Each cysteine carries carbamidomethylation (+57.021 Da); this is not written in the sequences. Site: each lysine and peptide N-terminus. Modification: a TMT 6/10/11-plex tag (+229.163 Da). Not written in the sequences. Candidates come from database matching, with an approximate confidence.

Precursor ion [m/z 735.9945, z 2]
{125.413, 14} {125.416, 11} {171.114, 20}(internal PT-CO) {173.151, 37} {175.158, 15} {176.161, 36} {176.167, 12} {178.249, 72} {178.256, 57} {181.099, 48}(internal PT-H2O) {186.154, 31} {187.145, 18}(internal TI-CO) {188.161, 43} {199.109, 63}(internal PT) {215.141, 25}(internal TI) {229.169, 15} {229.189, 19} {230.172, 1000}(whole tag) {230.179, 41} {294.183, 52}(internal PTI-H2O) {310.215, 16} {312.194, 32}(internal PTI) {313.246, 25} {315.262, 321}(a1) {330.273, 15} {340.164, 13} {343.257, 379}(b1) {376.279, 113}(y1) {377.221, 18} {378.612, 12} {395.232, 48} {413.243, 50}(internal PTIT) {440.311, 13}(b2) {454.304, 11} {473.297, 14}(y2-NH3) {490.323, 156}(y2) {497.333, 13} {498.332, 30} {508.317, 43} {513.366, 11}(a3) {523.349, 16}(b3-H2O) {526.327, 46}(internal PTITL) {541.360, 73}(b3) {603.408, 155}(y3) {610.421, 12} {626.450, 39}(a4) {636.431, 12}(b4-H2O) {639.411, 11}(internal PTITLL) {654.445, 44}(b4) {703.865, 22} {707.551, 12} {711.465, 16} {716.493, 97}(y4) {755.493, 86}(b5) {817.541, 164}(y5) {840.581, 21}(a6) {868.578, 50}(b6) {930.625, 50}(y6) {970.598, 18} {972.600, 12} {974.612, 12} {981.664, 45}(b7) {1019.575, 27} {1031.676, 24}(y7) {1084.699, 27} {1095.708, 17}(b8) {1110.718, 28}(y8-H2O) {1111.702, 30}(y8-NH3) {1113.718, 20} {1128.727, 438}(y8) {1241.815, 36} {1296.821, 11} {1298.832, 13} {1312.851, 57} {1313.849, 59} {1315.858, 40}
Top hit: LPTITLLNK
Estimated probability: 99%
Modifications: only the fixed ones | Precursor mass error: +10.7 ppm | Matched intensity: 78% | Cleavages seen: 8 of 8 | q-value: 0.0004 | Protein: RNAP delta factor (Dhaf_4845, B8FZ88) | Location: 91-99 | Taxon: Desulfitobacterium hafniense | Residues the ladder does not order: none

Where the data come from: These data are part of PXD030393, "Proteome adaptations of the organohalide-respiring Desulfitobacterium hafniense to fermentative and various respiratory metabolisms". Source organism: Desulfitobacterium hafniense DCB-2. Sample details: strain: DCB-2; material: cells; extract: OFF-Gel peptide fraction; fraction: 12. The protein sample was treated with trypsin for digestion. Run on Orbitrap Fusion Lumos, fragmented with HCD.